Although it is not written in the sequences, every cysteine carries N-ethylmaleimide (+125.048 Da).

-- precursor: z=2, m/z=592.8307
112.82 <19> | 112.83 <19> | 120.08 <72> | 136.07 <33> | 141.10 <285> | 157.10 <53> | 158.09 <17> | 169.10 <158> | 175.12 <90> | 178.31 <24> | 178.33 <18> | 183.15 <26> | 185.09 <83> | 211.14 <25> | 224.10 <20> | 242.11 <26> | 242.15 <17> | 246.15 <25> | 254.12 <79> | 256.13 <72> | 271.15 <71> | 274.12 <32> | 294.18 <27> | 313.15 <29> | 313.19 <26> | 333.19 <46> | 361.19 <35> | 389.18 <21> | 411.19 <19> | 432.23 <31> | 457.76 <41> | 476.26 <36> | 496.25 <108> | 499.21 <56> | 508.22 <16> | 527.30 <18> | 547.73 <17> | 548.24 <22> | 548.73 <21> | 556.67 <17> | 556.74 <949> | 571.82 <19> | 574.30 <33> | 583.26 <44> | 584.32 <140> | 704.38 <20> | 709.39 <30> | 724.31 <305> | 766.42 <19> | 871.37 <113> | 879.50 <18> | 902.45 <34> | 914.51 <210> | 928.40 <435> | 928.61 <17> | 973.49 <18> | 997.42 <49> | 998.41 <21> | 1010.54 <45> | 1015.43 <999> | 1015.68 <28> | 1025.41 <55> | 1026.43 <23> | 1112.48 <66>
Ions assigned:
mz,ion
175.12,y1
476.26,y4
704.38,y6
914.51,y8
457.76,y8^2
271.15,b2
709.39,b6
766.42,b7
879.50,b8
1010.54,b9
158.09,y1-NH3
527.30,y9-NH3^2
254.12,b2-NH3
584.32,p-NH3^2
Putative peptide: NRPLVEGLMR (prob. 99%)
Mods: none | Molecular formula: C50H89N17O14S | Theoretical neutral mass: 1183.6496 Da | Bond coverage: 6 of 9 | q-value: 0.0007 | Protein: FGENESH: predicted gene_11.27 protein (FGENESH: predicted gene_11.27, A0A0K3CMG8) | Protein's organism: Rhodotorula toruloides | Observed mass: 1183.647 Da
Likely also present: APSGFCYSAR, 2+, precursor 592.26. Ions: b2 169.10, y2 246.15, b3 256.13, b4 313.15, y3 333.19, y4 496.25, y5 724.31, y6 871.37, y7 928.40, y8 1015.43, y9 1112.48

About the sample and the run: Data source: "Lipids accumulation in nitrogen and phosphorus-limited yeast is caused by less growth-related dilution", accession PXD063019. The study covers Yarrowia lipolytica and Rhodotorula toruloides. Sample conditions: strain: IFO0880; material: cells; method: label-free data-dependent acquisition, Orbitrap Fusion Lumos. The protease here was trypsin. Fragmentation used: HCD.